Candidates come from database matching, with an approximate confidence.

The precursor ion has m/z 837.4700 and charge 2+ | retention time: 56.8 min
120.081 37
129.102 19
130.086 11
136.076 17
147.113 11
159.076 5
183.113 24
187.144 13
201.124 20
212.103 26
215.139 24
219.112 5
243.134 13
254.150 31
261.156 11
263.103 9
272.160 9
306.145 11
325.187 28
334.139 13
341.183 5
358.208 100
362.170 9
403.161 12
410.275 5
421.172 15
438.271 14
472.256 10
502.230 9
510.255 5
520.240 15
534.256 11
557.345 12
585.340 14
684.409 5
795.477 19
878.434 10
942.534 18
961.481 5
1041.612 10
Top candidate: ISAFDVVFPNLIPNK [0.99]
Mods: none; Chemical formula: C80H124N18O21; Error: +3.9 ppm; Cleavages seen: 9 of 14; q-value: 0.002; Protein: Phosphoribosylaminoimidazole-succinocarboxamide synthase (purC, A3DJF4); Organism: Acetivibrio thermocellus; Precursor neutral mass: 1672.925 Da; Order taken from the database: I1-S2, F4-D5, P9-I12
Ion assignments:
120.081 37 imm. F
129.102 19 y1-H2O
130.086 11 y1-NH3
136.076 17 unknown
147.113 11 y1
159.076 5 int. SA
183.113 24 b2-H2O
187.144 13 unknown
201.124 20 b2
212.103 26 int. PN
215.139 24 unknown
219.112 5 int. AF
243.134 13 unknown
254.150 31 b3-H2O
261.156 11 y2
263.103 9 int. FD
272.160 9 b3
306.145 11 int. SAF
325.187 28 int. PNL
334.139 13 int. AFD
341.183 5 y3-NH3
358.208 100 y3
362.170 9 int. FDV
403.161 12 unknown
410.275 5 unknown
421.172 15 int. SAFD
438.271 14 int. PNLI
472.256 10 int. FPNL
502.230 9 unknown
510.255 5 unknown
520.240 15 unknown
534.256 11 b5
557.345 12 unknown
585.340 14 unknown
684.409 5 unknown
795.477 19 y7
878.434 10 unknown
942.534 18 y8
961.481 5 unknown
1041.612 10 y9

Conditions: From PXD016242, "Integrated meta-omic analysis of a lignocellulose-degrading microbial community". Sample conditions: organism: SEM1b microbial consortium (Ruminiclostridium thermocellum, Coprothermobacter proteolyticus, Methanothermobacter thermautotrophicus and others); material: cells from culture; medium: spruce cellulose medium; time: 13 h. Protein cleavage by trypsin. The instrument was Q Exactive, and the fragmentation method was HCD.